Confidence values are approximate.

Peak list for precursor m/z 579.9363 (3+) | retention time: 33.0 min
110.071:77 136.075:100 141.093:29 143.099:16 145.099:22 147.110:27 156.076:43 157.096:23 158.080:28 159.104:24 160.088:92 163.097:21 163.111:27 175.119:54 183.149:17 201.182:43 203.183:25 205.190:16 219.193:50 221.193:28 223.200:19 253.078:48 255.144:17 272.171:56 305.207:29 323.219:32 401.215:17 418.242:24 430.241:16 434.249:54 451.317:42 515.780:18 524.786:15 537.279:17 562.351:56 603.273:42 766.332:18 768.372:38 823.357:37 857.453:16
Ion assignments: y1 = 175.119, y2 = 272.171, y3 = 401.215, y5 = 603.273, y6 = 766.332, y7 = 823.357, b1 = 434.249, b4 = 768.372, y2-NH3 = 255.144, Imm-Y = 136.075
Likeliest peptide: [iTRAQ8plex]-EYGNFGYSDEPR
Confidence: confident
Not ruled out: none found
Molecular formula: C70[13C]7H108N19[15N]O26
Calculated monoisotopic mass: 1736.7949 Da
Mass error: -4.5 ppm
Share of listed intensity explained: 31%
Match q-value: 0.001
Organism: Penaeus vannamei
Observed mass: 1736.787 Da
Specificity: one end was not made by the enzyme

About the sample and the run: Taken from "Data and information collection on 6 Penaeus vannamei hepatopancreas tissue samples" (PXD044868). The biological material was derived from Penaeus vannamei. The sample: material: hepatopancreas; treatment: white spot syndrome virus infection; time: 12 h post infection. The protease used was trypsin. Instrument of acquisition: Q Exactive HF.